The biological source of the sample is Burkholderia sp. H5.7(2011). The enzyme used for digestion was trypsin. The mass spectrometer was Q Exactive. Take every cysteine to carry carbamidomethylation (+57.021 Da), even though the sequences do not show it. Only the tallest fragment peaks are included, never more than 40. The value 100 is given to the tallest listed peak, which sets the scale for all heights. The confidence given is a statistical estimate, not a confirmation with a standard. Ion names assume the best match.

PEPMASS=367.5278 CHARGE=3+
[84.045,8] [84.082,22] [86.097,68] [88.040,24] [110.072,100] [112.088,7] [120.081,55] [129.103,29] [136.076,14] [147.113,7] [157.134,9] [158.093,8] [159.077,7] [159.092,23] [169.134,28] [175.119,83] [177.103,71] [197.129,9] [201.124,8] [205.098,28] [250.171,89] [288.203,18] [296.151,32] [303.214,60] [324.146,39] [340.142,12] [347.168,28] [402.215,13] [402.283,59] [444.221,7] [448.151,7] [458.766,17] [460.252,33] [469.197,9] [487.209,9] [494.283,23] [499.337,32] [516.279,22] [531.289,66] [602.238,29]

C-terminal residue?
Arginine, i.e. R.

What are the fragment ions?
y1 +R (175.119) | y2 +K (303.214) | y3 +V (402.283) | y4 +P (499.337) | y4++ (250.171) | b2 +HW (324.146) | b3 +Y (487.209) | b4 +D (602.238) | y1-NH3 (158.093) | b3-H2O (469.197) | a2 (296.151) | int. PV-CO (169.134) | int. PV (197.129) | immonium K-NH3 (84.082) | immonium D (88.040) | immonium H (110.072) | immonium R-NH3 (112.088) | immonium Y (136.076) | immonium W (159.092)

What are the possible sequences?
HWYDPVKR
Confidence: 99%
Close rivals: none close